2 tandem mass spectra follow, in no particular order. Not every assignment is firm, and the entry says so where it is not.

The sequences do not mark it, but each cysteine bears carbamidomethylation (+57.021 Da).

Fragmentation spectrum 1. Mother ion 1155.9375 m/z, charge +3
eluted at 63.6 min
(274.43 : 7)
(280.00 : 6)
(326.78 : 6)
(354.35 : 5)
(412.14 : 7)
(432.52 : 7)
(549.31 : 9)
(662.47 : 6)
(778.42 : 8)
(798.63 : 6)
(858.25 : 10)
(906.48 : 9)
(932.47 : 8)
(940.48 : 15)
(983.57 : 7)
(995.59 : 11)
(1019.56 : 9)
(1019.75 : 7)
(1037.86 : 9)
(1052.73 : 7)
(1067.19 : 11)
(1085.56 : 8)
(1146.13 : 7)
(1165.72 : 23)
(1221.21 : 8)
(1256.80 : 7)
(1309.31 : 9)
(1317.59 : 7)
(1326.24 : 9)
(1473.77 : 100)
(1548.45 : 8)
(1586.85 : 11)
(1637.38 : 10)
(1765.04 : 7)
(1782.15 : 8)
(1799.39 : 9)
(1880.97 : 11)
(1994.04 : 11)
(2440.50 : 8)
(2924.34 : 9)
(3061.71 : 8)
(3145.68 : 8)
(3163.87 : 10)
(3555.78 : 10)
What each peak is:
549.31	y4
778.42	y6
906.48	y7
1019.56	y8
1473.77	y12
1586.85	y13
940.48	b19++
Assignment: TNDRPSIGNLAGANSLLNALPEEVIQQTFNLR
Estimated probability: 60%

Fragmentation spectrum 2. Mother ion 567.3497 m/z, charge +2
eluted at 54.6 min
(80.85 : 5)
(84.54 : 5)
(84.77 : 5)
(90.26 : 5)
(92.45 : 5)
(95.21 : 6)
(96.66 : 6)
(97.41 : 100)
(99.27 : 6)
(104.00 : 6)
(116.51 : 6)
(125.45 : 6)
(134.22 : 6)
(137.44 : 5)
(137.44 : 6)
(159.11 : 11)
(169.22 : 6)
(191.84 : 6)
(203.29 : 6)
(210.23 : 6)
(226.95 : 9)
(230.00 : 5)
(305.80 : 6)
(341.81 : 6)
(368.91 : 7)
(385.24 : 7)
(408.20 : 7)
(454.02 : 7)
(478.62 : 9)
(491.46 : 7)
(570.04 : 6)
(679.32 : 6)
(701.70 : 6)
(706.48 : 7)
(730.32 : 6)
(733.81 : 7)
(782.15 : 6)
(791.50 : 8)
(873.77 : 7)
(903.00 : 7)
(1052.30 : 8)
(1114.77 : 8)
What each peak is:
791.50	y7
159.11	a2
Assignment: VSGVSLLALFK
Estimated probability: 60%

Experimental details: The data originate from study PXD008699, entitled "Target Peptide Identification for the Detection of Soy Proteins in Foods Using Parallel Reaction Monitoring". The origin of the sample is Glycine max. Soy ingredients extracted in 50 mM Tris-HCl pH 8.6 with 6 M urea, 20 mM DTT, 1% PVPP; in-solution trypsin digestion, C18 spin column cleanup; LC-MS/MS top 10 data-dependent acquisition on Q Exactive Plus Orbitrap. Sample details: material: seed (soy ingredient); extract: Tris-HCl urea DTT PVPP buffer, tryptic digest. The digesting enzyme was trypsin. Fragmentation: HCD.